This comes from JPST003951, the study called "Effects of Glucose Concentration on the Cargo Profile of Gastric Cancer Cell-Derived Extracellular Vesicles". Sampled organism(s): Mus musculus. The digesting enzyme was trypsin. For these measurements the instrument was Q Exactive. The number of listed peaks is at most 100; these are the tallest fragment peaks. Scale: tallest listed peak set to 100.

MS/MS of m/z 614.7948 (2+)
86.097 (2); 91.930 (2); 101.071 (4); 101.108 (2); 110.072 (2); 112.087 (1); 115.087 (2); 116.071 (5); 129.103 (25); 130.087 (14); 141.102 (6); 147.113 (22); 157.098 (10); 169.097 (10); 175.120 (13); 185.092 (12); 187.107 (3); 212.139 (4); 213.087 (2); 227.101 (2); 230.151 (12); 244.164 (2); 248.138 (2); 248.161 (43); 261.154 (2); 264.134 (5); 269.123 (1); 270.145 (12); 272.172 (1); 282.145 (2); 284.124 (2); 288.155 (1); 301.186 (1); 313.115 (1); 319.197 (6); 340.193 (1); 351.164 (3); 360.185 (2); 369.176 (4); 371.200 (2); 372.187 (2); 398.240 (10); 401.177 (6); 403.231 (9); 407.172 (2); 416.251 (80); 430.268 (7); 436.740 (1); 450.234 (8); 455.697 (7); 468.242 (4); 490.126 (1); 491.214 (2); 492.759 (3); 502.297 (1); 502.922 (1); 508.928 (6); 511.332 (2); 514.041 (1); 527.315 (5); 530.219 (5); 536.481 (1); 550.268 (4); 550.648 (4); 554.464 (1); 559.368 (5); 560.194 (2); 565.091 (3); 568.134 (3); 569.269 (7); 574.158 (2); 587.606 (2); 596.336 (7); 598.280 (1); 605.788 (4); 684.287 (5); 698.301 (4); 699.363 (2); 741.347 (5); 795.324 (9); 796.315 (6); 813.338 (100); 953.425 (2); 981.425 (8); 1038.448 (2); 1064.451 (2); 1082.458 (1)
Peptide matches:
1. EDREPADPATK (0.99)
Calculated monoisotopic mass: 1227.5731 Da; Error: +1.5 ppm; Matched intensity: 71%; From protein: Inositol 1,4,5-trisphosphate-gated calcium channel ITPR3 (Itpr3, P70227); Protein positions: 1817-1827; Species: Mus musculus; Precursor neutral mass: 1227.575 Da; Order not shown by the fragments: P5-A6
Labelled peaks:
imm K: 101.11
imm R-NH3: 112.09
y1-H2O: 129.10
y1-NH3: 130.09
PA-CO internal: 141.10
y1: 147.11
PA internal: 169.10
DP-CO internal: 185.09
DP internal: 213.09
EP internal: 227.10
y2-H2O: 230.15
y2: 248.16
PAT internal: 270.15
PAD internal: 284.12
y3-H2O: 301.19
y3: 319.20
y4-H2O: 398.24
b3: 401.18
b7^2: 407.17
y4: 416.25
b8^2: 455.70
b9^2: 491.21
y9^2: 492.76
b4: 530.22
y10^2: 550.27
prec-H2O^2: 605.79
b6: 698.30
y7: 699.36
b7-H2O: 795.32
b7-NH3: 796.32
b7: 813.34
a9: 953.43
b9: 981.43
b10-H2O: 1064.45
b10: 1082.46